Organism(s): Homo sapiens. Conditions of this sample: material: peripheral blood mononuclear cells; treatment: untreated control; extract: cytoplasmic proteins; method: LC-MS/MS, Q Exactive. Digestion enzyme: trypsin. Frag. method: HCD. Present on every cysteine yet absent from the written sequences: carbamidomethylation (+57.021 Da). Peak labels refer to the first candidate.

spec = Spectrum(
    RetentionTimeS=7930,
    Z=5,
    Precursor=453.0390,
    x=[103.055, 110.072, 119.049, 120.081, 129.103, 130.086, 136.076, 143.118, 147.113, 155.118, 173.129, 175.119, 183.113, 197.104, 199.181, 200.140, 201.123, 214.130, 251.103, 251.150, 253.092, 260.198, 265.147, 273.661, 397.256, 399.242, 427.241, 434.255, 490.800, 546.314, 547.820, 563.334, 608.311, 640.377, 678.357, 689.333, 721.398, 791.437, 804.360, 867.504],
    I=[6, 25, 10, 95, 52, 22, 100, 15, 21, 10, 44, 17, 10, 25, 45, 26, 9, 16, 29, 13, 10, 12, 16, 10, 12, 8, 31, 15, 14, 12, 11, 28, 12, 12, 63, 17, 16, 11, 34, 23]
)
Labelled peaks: 147.113 y1 +K, 260.198 y2 +I, 397.256 y3 +H, 640.377 y5 +KD, 867.504 y8 +GGL, 434.255 y8^2, 490.800 y9^2 +L, 547.820 y10^2 +N, 214.130 b2 +GR, 427.241 b4 +VN, 689.333 b6 +FD, 804.360 b7 +D, 129.103 y1-H2O, 130.086 y1-NH3, 197.104 b2-NH3, 173.129 int TV-CO, 183.113 int TV-H2O, 201.123 int TV, 251.150 int HI, 253.092 int DH, 110.072 imm(H), 120.081 imm(F), 136.076 imm(Y)
Assignment: GRVNFDDYTVNLGGLKDHIK
Confidence in the match: high, 99%
Molecular formula: C100H157N29O31
Calculated mass: 2260.1600 Da
Precursor mass error: -0.6 ppm
Explained intensity: 65%
Protein match: Glutamine--fructose-6-phosphate aminotransferase [isomerizing] 1 (GFPT1, Q06210)
Residues: 360-379
Organism: Homo sapiens
Precursor neutral mass: 2260.159 Da
Order not fixed by the main ion series: G1-R2, V3-N4, F5-D6, Y8-V10, G13-L15, K16-D17